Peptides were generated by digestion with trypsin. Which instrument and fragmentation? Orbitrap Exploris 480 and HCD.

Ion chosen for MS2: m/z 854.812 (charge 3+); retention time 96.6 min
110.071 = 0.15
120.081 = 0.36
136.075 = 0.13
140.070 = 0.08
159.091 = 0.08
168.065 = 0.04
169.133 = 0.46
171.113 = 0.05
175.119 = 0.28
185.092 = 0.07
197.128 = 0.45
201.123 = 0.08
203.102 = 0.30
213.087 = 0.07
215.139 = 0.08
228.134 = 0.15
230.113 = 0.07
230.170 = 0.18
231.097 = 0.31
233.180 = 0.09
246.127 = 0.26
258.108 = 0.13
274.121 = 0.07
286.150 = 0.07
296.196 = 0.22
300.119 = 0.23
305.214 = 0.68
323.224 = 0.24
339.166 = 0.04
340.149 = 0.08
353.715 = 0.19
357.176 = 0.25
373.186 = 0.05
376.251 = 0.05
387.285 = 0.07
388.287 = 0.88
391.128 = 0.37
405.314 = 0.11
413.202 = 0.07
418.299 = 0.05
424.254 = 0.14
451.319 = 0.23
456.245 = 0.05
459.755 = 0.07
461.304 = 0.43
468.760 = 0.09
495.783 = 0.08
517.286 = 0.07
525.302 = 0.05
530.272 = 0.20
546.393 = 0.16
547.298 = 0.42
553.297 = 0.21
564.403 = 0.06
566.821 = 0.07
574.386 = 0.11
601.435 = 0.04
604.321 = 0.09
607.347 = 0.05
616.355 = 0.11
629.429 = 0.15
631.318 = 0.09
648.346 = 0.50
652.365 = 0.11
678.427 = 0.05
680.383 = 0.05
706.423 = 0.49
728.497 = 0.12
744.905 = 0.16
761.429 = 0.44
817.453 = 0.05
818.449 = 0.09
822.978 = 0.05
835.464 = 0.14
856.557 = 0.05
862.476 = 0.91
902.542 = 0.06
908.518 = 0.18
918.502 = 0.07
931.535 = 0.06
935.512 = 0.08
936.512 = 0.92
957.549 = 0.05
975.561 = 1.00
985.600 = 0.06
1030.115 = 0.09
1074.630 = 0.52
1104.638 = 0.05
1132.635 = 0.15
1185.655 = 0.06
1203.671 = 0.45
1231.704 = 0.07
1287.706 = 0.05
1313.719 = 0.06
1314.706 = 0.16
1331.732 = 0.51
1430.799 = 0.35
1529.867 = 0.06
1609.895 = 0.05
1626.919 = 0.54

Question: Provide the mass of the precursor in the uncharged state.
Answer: 2561.414 Da, obtained as 3 × (m/z − 1.00728).

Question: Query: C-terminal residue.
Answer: Arginine, symbol R.

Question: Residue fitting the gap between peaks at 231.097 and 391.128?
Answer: A residue mass of 160.031, that of cysteine (C) with carbamidomethylation, matches the observed gap of 160.031.

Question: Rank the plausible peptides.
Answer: TEC(cam)IK(tmtpro)PVVQEVLTITPFQR
P(correct): 99%

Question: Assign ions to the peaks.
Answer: 120.081 imm(F) | 169.133 internal PV-28 | 175.119 y1 | 197.128 internal PV | 203.102 a2 | 213.087 b2-18 | 215.139 internal LT | 228.134 internal VQ | 230.113 internal QE-28 | 231.097 b2 | 246.127 internal C(cam)I-28 | 258.108 internal QE | 274.121 internal C(cam)I | 286.150 y2-17 | 296.196 internal PVV | 305.214 intact tag | 339.166 internal VQE-18 | 357.176 internal VQE | 373.186 internal PFQ | 391.128 b3 | 424.254 internal PVVQ | 456.245 internal VVQE | 459.755 b5-18(2+) | 468.760 b5(2+) | 517.286 b6(2+) | 530.272 y4-17 | 546.393 internal IK(tmtpro) | 547.298 y4 | 553.297 internal PVVQE | 566.821 b7(2+) | 607.347 b8-18(2+) | 616.355 b8(2+) | 629.429 internal K(tmtpro)PV | 631.318 y5-17 | 648.346 y5 | 652.365 internal PVVQEV | 680.383 b9(2+) | 706.423 internal C(cam)IK(tmtpro) | 728.497 internal K(tmtpro)PVV | 744.905 b10(2+) | 761.429 y6 | 835.464 internal EC(cam)IK(tmtpro) | 862.476 y7 | 908.518 a5 | 918.502 b5-18 | 936.512 b5 | 957.549 y8-18 | 975.561 y8 | 1030.115 y15(2+) | 1074.630 y9 | 1104.638 a7 | 1132.635 b7 | 1185.655 y10-18 | 1203.671 y10 | 1231.704 b8 | 1313.719 y11-18 | 1314.706 y11-17 | 1331.732 y11 | 1430.799 y12 | 1529.867 y13 | 1609.895 y14-17 | 1626.919 y14

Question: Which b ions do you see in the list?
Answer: b2, b3, b5, b6, b7, b8, b9 and b10.

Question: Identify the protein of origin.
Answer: Complement component C6 (C6, P13671), residues 702 to 720.

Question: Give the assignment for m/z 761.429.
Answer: m/z 761.429 is due to y6, that is, the last 6 residues (ITPFQR), charge 1+.

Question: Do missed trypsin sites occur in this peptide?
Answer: None were missed.